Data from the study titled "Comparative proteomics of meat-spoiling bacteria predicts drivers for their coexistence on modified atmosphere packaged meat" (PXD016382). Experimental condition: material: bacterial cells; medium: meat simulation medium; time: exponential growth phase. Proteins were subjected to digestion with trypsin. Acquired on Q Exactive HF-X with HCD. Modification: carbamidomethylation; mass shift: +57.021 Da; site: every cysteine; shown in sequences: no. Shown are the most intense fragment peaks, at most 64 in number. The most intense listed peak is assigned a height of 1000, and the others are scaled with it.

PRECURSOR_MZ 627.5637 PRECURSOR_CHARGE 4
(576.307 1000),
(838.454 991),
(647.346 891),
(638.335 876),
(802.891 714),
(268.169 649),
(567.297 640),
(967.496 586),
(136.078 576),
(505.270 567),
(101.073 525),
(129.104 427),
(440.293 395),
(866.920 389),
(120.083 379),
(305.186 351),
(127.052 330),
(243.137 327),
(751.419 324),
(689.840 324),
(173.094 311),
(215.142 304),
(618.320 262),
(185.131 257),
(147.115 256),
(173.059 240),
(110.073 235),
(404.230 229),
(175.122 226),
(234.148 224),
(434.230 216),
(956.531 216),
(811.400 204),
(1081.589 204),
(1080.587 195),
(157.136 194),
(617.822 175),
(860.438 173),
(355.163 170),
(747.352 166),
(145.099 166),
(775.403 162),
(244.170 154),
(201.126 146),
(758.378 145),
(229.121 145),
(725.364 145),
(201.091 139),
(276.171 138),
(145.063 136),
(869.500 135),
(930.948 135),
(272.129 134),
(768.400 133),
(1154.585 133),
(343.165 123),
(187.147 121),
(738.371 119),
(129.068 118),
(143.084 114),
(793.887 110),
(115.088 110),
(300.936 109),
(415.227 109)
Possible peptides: {"GDSYRPAIFFHSPEQQAAAEASK": 0.99}
Mods: none; Formula: C111H163N31O36; Cleavages seen: 15 of 22; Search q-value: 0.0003; Taxon: Brochothrix thermosphacta; Measured neutral mass: 2506.226 Da; Stretches of unproven order: G1-D2, S3-A7, H11-S12
Identified fragments:
ion	m/z
imm(Q)	101.07
imm(H)	110.07
internal AA-CO	115.09
imm(F)	120.08
y(1)-H2O	129.10
imm(Y)	136.08
internal AA	143.08
a(2)	145.06
y(1)	147.12
internal AI-CO	157.14
b(2)	173.06
internal AI	185.13
internal AE	201.09
y(2)	234.15
internal AAE	272.13
y(3)	305.19
internal AAAE	343.17
y(4)	434.23
y(5)	505.27
y(6)	576.31
y(7)	647.35
b(12) 2+	689.84
b(13) 2+	738.37
b(7)	747.35
y(8)-NH3	758.38
y(8)	775.40
b(14)-H2O 2+	793.89
b(14) 2+	802.89
b(8)	860.44
b(15) 2+	866.92
b(16) 2+	930.95
b(10)	1154.59
Probable second peptide in the scan: ATLESLAYQTR, 2+, precursor 626.84. Ions: b(2) 173.09, y(1) 175.12, y(2) 276.17, y(3) 404.23, b(4) 415.23, y(4) 567.30, y(5) 638.34, y(6) 751.42, y(7) 838.45, y(8) 967.50, y(9) 1080.59